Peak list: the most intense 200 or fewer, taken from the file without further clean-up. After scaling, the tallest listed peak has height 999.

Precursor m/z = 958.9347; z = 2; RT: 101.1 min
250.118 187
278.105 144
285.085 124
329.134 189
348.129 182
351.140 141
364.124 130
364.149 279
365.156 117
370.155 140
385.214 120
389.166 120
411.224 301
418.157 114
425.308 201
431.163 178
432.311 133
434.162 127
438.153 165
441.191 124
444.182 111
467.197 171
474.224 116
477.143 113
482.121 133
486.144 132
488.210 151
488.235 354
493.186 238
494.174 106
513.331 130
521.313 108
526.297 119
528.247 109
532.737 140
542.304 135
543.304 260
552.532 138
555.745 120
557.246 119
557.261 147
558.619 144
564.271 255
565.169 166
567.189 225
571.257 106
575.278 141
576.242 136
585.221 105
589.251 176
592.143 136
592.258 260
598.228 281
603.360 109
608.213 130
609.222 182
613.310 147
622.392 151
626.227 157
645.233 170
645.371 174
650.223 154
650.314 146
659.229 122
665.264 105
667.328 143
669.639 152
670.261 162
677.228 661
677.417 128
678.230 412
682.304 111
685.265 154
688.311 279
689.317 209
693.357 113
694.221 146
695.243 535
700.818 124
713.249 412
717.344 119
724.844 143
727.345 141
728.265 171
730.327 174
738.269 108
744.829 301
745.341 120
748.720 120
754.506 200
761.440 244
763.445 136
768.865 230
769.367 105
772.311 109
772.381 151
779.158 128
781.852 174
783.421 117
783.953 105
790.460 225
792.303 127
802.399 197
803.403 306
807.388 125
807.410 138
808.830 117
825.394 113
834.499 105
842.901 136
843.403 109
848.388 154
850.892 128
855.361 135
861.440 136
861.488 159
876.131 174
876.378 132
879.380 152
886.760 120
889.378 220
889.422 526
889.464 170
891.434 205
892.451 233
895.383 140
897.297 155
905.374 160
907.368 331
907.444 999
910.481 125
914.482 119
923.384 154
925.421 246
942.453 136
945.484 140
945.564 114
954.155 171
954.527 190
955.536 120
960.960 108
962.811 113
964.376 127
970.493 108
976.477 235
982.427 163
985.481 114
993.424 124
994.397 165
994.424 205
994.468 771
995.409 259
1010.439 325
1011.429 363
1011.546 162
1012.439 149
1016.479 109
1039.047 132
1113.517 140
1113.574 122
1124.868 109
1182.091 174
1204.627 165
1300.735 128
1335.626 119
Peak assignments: y8 907.444, y9 +S 994.468, y11 +PL 1204.627, b3 +NYC[+57.0215] 438.153, b5 +ST 626.227, b6 +S 713.249, b8 +PL 923.384, b9 +S 1010.439, y3-H2O 364.149, y8-H2O 889.422, y9-H2O 976.477, b5-H2O 608.213, b6-H2O 695.243, b7-H2O 792.303, b8-H2O 905.374, a2 250.118, a5 598.228, a6 685.265, a9 982.427, y3-H2O isotope 365.156
Top candidate: NYC[+57.0215]STSPLSPIIDSFES
Posterior probability: 90%
Alternative assignments: none close
Calculated mass: 1915.8510 Da
Mass error: +2.0 ppm
Intensity explained: 21%
Bond coverage: 5 of 16
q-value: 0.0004
Protein: NAD reductase coq12 (coq12, Q9UTQ4)
Species: Schizosaccharomyces pombe
Observed mass: 1915.855 Da
Stretches of unproven order: N1-C3, S4-T5, P7-L8, P10-S17

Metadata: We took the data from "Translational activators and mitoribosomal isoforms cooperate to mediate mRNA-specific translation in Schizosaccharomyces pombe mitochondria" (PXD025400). The sample was obtained from Schizosaccharomyces pombe 927. Anti-cMyc immunoprecipitation from mitochondria (Mg2+), short SDS-PAGE migration, Coomassie staining, in-gel trypsin digestion; nanoElute C18 Aurora column 100 min gradient, timsTOF Pro PASEF DDA, m/z 100-1700. Conditions of this sample: material: mitochondria; extract: anti-cMyc immunoprecipitate. The peptides result from digestion with trypsin. Spectra from timsTOF Pro.